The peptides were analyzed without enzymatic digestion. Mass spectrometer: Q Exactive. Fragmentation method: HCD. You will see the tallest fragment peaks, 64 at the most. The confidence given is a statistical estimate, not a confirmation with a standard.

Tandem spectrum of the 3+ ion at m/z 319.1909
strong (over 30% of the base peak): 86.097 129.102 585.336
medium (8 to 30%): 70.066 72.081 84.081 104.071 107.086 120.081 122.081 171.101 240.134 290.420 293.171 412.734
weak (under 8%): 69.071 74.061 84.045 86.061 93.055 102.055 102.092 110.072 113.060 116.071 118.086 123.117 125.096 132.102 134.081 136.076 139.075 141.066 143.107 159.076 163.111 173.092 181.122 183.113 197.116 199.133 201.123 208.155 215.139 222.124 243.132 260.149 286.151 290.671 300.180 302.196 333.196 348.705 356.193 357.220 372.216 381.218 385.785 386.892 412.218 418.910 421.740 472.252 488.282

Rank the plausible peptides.
LEKPAREL
Confidence: high

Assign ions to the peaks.
70.066 is P immonium, 84.045 is E-H2O immonium, 84.081 is K-NH3 immonium, 86.097 is L/I immonium, 102.055 is E immonium, 132.102 is y1, 215.139 is a2, 243.132 is b2, 286.151 is internal-RE, 293.171 is y5^2, 348.705 is y6-NH3^2, 357.220 is y6^2, 412.734 is b7^2, 421.740 is y7^2, 488.282 is y4, 585.336 is y5

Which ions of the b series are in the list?
b2 and b7.